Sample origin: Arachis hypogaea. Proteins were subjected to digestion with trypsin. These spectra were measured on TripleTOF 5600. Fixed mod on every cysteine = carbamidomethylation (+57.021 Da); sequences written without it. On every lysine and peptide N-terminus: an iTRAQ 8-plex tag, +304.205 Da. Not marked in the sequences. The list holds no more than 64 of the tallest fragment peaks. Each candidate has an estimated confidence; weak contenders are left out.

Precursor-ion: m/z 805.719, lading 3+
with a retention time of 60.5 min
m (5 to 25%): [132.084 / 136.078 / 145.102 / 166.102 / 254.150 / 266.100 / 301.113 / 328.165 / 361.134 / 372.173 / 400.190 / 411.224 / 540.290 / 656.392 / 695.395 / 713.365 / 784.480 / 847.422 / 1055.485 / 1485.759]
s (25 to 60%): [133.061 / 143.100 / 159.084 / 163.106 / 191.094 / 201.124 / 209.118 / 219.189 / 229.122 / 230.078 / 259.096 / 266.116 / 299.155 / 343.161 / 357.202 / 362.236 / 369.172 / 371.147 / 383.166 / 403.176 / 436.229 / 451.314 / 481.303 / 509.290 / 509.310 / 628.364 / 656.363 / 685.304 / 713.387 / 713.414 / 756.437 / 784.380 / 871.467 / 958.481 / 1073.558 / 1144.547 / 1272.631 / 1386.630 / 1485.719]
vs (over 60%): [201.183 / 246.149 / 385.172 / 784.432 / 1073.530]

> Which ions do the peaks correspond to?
[(133.061, "y1"), (229.122, "y2-NH3"), (246.149, "y2"), (301.113, "internal AND"), (343.161, "internal NDI"), (361.134, "internal ASSD"), (362.236, "b1"), (400.190, "internal VAND"), (481.303, "a2"), (509.310, "b2"), (628.364, "a3"), (656.363, "b3"), (695.395, "b4-H2O"), (713.387, "b4"), (756.437, "a5"), (784.432, "b5"), (871.467, "b6"), (958.481, "b7"), (1055.485, "b8-H2O"), (1073.530, "b8"), (1144.547, "b9"), (1272.631, "b10"), (1386.630, "b11"), (1485.719, "b12")]

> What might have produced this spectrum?
1. GFFGASSDAQNVANDIASLLN (prob. 0.99)

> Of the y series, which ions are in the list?
y1 and y2.

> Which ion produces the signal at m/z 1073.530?
Identity of m/z 1073.530: b8 - the first 8 residues (GFFGASSD), charge 1+.

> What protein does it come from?
Flavin-containing monooxygenase (Ahy_B06g080483, A0A444YI16), residues 375 to 395.

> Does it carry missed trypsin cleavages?
No missed cleavages.